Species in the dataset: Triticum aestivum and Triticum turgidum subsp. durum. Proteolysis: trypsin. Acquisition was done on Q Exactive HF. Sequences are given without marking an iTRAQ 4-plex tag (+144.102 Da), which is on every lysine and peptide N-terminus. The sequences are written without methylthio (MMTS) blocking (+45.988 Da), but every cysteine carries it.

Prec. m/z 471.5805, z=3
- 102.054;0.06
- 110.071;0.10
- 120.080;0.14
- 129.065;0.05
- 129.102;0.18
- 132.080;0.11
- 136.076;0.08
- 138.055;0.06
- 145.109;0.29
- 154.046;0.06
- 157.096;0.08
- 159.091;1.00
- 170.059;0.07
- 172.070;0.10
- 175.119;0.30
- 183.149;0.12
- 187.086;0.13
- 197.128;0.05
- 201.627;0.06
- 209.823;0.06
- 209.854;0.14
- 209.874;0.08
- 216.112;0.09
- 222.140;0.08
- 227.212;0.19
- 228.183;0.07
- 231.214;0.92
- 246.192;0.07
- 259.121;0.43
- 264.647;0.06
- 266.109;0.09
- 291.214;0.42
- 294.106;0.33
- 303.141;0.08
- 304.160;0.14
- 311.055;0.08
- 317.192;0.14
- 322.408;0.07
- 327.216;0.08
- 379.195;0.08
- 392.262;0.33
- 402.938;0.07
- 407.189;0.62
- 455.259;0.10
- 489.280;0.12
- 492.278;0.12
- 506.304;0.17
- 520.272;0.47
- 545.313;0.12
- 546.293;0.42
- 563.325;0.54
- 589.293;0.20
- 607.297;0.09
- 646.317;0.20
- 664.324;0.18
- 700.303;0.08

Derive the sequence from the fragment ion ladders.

A precursor at m/z 471.5805 with charge 3+ means a neutral mass of 1411.720 Da.

y series from the C-terminal end, starting value H2O + H+ (19.018):
y1 291.214: +272.196 = K(+144.10)
y2 392.262: +101.048 = T
y3 506.304: +114.042 = N
y4 563.325: +57.021 = G
The gap from the last y ion to the whole peptide (MH+) is 849.40, which corresponds to a gap, left open

b-ion ladder, read starting at the N-terminus, from a single proton (1.007):
b1 294.106: +293.099 = C(+45.99) with the terminal +144.10
b2 407.189: +113.083 = L/I
b3 520.272: +113.083 = L/I
b5 664.324: +144.052 = possibly G + S (order not shown)

The complement of y 563.325 lies 186.09 from b 664.324: W

Sequence with mass gaps: CLL<144.052>WGNTK. Read L as L or I.

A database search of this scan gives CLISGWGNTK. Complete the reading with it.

144.052: SG, 144.053 by calculation
Total: 1411.720 Da calculated, 1411.720 Da from the precursor.

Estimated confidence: near certain, 99%
Ion assignments:
mz,ion
145.109,cleaved tag
159.091,W immonium
172.070,internal GN
266.109,a1
291.214,y1
294.106,b1
379.195,a2
392.262,y2
407.189,b2
489.280,y3-NH3
492.278,a3
506.304,y3
520.272,b3
545.313,y4-H2O
546.293,y4-NH3
563.325,y4
589.293,b4-H2O
646.317,b5-H2O
664.324,b5